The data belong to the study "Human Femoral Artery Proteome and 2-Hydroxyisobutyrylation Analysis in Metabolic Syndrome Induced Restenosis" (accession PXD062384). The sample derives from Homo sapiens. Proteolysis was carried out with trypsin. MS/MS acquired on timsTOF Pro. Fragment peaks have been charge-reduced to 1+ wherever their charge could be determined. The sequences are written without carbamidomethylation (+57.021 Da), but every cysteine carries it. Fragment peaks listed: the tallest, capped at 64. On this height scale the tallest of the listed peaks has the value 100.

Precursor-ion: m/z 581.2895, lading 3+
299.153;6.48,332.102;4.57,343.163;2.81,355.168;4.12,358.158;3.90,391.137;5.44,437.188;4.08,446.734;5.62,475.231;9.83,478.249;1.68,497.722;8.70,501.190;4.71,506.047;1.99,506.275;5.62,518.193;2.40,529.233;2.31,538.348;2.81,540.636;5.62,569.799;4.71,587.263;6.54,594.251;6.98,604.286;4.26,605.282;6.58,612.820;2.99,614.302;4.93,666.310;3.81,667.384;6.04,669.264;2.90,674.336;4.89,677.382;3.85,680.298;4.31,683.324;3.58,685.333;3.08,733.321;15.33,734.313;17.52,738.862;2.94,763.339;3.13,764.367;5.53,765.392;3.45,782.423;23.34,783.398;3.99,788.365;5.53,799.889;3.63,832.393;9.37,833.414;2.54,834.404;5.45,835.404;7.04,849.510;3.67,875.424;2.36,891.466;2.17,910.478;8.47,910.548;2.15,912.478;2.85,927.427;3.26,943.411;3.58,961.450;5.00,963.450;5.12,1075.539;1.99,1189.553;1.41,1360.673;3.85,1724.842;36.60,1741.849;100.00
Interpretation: KSQMEEVQDELIHR [confident, 99%]
Chemical formula: C72H120N22O26S
Monoisotopic mass: 1740.8465 Da
Bond coverage: 7 of 13
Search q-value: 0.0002
Protein match: Epidermal growth factor receptor kinase substrate 8 (EPS8, Q12929)
Protein positions: 684-697
Taxon: Homo sapiens
Assignments:
538.348 → y(4)
667.384 → y(5) +E
782.423 → y(6) +D
910.478 → y(7) +Q
569.799 → y(9)^2 +EV
475.231 → b(4)
604.286 → b(5) +E
733.321 → b(6) +E
832.393 → b(7) +V
765.392 → y(6)-NH3
446.734 → y(7)-H2O^2
358.158 → b(6)-H2O^2
943.411 → b(8)-NH3
529.233 → b(9)-H2O^2
594.251 → b(10)-NH3^2
343.163 → int. VQD
518.193 → int. QMEE